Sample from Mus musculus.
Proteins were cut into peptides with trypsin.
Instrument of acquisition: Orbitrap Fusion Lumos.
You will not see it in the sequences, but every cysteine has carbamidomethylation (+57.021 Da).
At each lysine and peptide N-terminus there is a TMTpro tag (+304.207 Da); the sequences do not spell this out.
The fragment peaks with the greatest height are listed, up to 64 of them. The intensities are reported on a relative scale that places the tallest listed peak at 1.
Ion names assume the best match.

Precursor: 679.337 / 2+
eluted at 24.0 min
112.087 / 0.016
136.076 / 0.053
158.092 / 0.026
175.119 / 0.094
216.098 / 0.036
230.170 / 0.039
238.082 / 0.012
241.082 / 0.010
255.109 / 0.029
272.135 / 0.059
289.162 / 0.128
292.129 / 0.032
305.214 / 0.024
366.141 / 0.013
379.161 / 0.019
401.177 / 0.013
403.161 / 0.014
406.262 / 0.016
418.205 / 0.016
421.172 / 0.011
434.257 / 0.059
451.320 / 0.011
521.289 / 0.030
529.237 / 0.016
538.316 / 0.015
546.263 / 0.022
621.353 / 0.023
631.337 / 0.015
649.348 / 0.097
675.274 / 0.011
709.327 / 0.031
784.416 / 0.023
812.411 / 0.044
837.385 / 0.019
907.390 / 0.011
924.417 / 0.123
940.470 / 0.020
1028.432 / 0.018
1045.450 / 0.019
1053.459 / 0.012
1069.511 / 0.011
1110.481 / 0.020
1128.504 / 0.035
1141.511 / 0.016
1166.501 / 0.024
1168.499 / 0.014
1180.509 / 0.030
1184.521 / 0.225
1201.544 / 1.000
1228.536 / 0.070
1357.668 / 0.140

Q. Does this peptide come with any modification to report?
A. None.

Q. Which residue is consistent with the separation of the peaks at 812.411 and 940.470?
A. The distance between the peaks is 128.059, which fits the residue mass of glutamine (Q), 128.059.

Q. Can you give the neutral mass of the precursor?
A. 1356.659 Da, the result of (m/z minus 1.00728) times 2.

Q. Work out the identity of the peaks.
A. y1 175.119 | y2 289.162 | y3 418.205 | y4 546.263 | y5 709.327 | y6 837.385 | y7 924.417 | b1 434.257 | b2 521.289 | b3 649.348 | b4 812.411 | b5 940.470 | b6 1069.511 | y1-NH3 158.092 | y2-NH3 272.135 | y3-NH3 401.177 | y4-NH3 529.237 | y7-NH3 907.390 | b3-H2O 631.337 | a1 406.262 | a3 621.353 | a4 784.416 | parent 1357.668 | int SQY 379.161 | int YQE-H2O 403.161 | int YQE 421.172 | immonium R-NH3 112.087 | immonium Y 136.076 | cleaved tag 305.214

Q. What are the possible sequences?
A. ESQYQENR (high)

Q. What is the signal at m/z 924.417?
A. Ion y7 is the peak at m/z 924.417: the last 7 residues (SQYQENR), charge 1+.

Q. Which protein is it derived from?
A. DISP complex protein LRCH3 (Lrch3, Q8BVU0), residues 351 to 358.

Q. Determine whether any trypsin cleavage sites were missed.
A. None were missed.